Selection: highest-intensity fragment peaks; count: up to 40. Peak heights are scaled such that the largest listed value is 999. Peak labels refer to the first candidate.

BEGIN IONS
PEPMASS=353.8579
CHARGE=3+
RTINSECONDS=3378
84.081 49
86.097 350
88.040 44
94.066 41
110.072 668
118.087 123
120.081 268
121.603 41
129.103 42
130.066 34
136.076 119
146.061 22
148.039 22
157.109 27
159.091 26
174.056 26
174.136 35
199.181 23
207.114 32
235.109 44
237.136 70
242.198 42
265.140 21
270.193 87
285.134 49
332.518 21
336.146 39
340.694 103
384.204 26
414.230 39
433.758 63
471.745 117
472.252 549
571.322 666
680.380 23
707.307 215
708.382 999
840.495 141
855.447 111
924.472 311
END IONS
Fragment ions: 86.097 Imm-L/I; 88.040 Imm-D; 110.072 Imm-H; 118.087 y1; 120.081 Imm-F; 207.114 FS-CO internal; 235.109 FS internal; 237.136 VH internal; 242.198 a2; 270.193 b2; 285.134 HF internal; 384.204 VHF internal; 471.745 b8²⁺; 472.252 b4; 571.322 b5; 708.382 b6; 855.447 b7; 924.472 b8-H2O
Assignment: RISDVHFSV, probability 0.99
Mods: none
Molecular formula: C47H74N14O14
Theoretical neutral mass: 1058.5509 Da
Mass error: +0.9 ppm
Intensity explained: 80%
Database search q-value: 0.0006
Protein match: Chromobox protein homolog 6 (CBX6, O95503)
Protein positions: 91-99
Organism: Homo sapiens

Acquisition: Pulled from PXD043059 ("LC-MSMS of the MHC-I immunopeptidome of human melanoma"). Source species: Homo sapiens. Recorded for this sample: extract: MHC class I immunoprecipitated peptides. Note that the peptides were measured with no protease digestion. Recorded on orbitrap.